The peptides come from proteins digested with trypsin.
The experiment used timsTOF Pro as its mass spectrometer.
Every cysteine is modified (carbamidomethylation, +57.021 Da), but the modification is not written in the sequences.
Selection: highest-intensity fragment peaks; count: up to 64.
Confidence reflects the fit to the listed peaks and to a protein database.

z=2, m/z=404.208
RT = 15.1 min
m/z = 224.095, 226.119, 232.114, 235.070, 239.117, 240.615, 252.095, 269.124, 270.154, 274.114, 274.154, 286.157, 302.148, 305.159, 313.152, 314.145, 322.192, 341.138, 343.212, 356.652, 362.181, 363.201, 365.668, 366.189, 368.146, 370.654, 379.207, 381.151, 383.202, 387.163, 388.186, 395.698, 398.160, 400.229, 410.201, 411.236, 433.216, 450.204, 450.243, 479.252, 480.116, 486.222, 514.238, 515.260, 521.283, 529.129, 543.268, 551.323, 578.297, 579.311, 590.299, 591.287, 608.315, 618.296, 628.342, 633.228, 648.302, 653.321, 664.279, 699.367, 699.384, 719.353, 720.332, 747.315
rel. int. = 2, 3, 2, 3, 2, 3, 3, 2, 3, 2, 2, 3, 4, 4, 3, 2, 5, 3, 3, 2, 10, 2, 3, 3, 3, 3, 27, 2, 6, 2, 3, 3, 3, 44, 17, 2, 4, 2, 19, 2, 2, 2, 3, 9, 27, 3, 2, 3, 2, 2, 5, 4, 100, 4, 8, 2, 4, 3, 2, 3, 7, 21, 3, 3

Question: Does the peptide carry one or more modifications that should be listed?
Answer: No modifications to list.

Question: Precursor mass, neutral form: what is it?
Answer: Mass (neutral) 806.401 Da, computed as (m/z − 1.00728) × 2.

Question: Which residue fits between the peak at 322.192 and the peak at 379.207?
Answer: They sit 57.015 apart, and that matches glycine (G) (residue mass 57.021).

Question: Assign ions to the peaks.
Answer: 322.192 = y2 +FR; 379.207 = y3 +G; 450.243 = y4 +A; 521.283 = y5 +A; 608.315 = y6 +S; 486.222 = b6; 305.159 = y2-NH3; 362.181 = y3-NH3; 433.216 = y4-NH3; 590.299 = y6-H2O; 591.287 = y6-NH3; 719.353 = y7-NH3; 269.124 = b3-H2O; 395.698 = p-NH3^2+

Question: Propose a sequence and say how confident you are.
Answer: AQSAAGFR, probability 99%

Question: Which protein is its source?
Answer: Acetyltransferase (CCNA_01531, A0A0H3C9M8), residues 130 to 137.